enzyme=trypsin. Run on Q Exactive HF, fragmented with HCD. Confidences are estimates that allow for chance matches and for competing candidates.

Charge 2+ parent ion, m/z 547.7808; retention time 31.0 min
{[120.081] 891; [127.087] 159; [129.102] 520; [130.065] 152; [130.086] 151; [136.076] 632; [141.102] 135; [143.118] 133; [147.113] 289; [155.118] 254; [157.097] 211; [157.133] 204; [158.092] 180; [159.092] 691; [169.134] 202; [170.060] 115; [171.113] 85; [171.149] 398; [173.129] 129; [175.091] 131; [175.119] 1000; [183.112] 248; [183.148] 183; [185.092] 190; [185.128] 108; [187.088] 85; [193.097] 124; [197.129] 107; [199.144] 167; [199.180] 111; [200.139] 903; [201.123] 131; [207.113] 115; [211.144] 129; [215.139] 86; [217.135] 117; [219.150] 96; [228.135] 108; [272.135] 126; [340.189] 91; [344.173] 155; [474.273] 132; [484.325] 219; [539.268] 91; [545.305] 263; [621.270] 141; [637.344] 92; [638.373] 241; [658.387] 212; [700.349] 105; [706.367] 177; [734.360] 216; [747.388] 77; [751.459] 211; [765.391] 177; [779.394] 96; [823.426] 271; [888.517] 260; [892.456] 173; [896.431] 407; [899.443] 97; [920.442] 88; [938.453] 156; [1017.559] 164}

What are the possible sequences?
{"RDWYIWR": "99%"}

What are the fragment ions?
{"imm Y": 136.076, "y1-NH3": 158.092, "imm W": 159.092, "y1": 175.119, "b2": 272.135, "y2-NH3": 344.173, "prec-NH3 2+": 539.268, "y4": 637.344, "a5": 706.367, "b5": 734.360, "y5": 823.426, "b6": 920.442, "y6": 938.453}
Likely co-fragmented peptide: NLPSPLEHINLHVR, charge 3, m/z 546.97; its peaks: b2 228.135, y5 638.373, y6 751.459, y7 888.517, y8 1017.559